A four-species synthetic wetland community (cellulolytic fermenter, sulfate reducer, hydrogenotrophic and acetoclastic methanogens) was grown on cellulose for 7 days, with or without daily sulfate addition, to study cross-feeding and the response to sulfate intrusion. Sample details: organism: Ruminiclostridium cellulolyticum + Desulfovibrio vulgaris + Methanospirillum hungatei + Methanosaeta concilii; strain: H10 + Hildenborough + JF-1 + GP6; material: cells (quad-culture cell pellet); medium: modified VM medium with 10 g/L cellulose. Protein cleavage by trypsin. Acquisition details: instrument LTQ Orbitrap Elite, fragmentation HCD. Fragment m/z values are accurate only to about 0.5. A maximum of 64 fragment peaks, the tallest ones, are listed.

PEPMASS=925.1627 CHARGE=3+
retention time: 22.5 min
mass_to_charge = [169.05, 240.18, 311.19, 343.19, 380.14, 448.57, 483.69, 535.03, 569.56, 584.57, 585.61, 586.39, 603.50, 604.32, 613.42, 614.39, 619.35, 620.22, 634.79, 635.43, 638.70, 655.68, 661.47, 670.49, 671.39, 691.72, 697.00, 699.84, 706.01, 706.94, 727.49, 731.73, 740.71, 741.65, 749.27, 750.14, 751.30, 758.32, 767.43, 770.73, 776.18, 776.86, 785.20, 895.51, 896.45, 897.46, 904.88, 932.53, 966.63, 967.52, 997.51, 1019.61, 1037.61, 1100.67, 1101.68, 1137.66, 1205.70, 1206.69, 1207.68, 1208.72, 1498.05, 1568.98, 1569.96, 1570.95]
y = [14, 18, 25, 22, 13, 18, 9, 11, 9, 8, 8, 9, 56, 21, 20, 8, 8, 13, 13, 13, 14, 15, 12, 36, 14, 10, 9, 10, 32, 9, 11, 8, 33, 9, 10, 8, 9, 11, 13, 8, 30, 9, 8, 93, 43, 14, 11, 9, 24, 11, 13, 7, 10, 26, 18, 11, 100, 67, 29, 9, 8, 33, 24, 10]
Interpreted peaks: 613.42 -> y7 | 670.49 -> y8 +G | 727.49 -> y9 +G | 895.51 -> y11 +PA | 448.57 -> y11^2 | 966.63 -> y12 +A | 1037.61 -> y13 +A | 1205.70 -> y15 +PA | 603.50 -> y15^2 | 343.19 -> b4 | 932.53 -> b10 | 1100.67 -> b12 +PA | 706.01 -> b16^2 | 1568.98 -> b18 +SA | 785.20 -> b18^2 | 904.88 -> b21^2 +PAA | 1019.61 -> y13-18 | 697.00 -> b16-18^2 | 776.18 -> b18-18^2 | 740.71 -> b17-18^2 or y27-18^3 | 614.39 -> y7 13C | 671.39 -> y8 13C | 896.45 -> y11 13C | 967.52 -> y12 13C | 1101.68 -> b12 13C | 1206.69 -> y15 13C | 1569.96 -> b18 13C
Best candidate: AVATPPRPAAPAPAAASAPAAAPAGGPPAGGSK
Posterior probability: 0.90
Other possibilities: none found
Calculated mass: 2772.4671 Da
Error: -0.3 ppm
Intensity explained: 64%
Bond coverage: 11 of 32
Protein: Chemotaxis protein CheA (cheA-3, Q72AC5)
Residues the ladder does not order: A1-T4, P5-A10, P11-A12, P13-A16, S17-A18, P19-A20, P23-A24, P27-K33